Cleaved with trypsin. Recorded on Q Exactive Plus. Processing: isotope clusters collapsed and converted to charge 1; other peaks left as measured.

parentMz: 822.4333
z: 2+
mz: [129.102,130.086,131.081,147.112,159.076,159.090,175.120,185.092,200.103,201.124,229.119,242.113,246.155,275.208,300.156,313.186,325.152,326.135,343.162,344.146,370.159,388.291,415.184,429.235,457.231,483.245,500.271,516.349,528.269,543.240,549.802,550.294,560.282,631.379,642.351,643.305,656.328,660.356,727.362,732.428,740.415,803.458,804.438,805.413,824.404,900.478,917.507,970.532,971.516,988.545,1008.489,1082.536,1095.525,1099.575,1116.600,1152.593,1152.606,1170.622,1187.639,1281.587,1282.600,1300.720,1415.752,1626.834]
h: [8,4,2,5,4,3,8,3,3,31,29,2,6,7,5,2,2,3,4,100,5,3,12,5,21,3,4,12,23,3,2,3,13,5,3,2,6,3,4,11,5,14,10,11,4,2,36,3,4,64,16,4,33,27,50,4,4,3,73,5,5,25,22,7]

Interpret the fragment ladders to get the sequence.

The precursor, m/z 822.4333 with charge state 2+, has neutral mass 1642.852 Da.

The y ions, taken from the C-terminus, build up from water plus a proton (19.018):
y1 147.112: +128.094 = K
y2 275.208: +128.096 = K
y3 388.291: +113.083 = L/I
y4 516.349: +128.058 = Q
y5 631.379: +115.030 = D
y6 732.428: +101.049 = T
y7 803.458: +71.030 = A
y8 917.507: +114.049 = N
y9 988.545: +71.038 = A
y10 1116.600: +128.055 = Q
y11 1187.639: +71.039 = A
y12 1300.720: +113.081 = L/I
y13 1415.752: +115.032 = D
Remainder from the last y ion to MH+: 228.11 = a gap consistent with D + L/I, or E + V, or M + P

b fragments, read from the N-terminus, starting with one proton (1.007):
b2 229.119: +228.112 = a gap consistent with D + L/I, or E + V, or M + P
b3 344.146: +115.027 = D
b4 457.231: +113.085 = L/I
b5 528.269: +71.038 = A
b6 656.328: +128.059 = Q
b7 727.362: +71.034 = A

Together the steps give (228.112 Da)DLAQANATDQLKK, with each open stretch written as its mass. Read L as L or I.

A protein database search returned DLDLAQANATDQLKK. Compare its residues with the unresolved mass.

DL weighs 228.111, for the gap of 228.112.
Peptide mass: 1642.853 Da (calculated).

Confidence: 0.99
Fragment assignments: [(344.146, "b3"), (1187.639, "y11"), (988.545, "y9"), (1116.600, "y10"), (917.507, "y8"), (201.124, "a2"), (229.119, "b2"), (1099.575, "y10-NH3"), (1300.720, "y12"), (528.269, "b5"), (1415.752, "y13"), (457.231, "b4"), (803.458, "y7"), (516.349, "y4"), (732.428, "y6"), (129.102, "y1-H2O"), (275.208, "y2"), (656.328, "b6"), (147.112, "y1"), (429.235, "a4"), (631.379, "y5"), (300.156, "internal-DLA"), (727.362, "b7"), (971.516, "y9-NH3"), (130.086, "y1-NH3"), (500.271, "a5"), (1170.622, "y11-NH3"), (550.294, "y10-NH3 2+"), (388.291, "y3"), (326.135, "b3-H2O"), (970.532, "y9-H2O"), (200.103, "internal-AQ"), (642.351, "y12-NH3 2+"), (900.478, "y8-NH3"), (313.186, "internal-LAQ"), (549.802, "y10-H2O 2+")]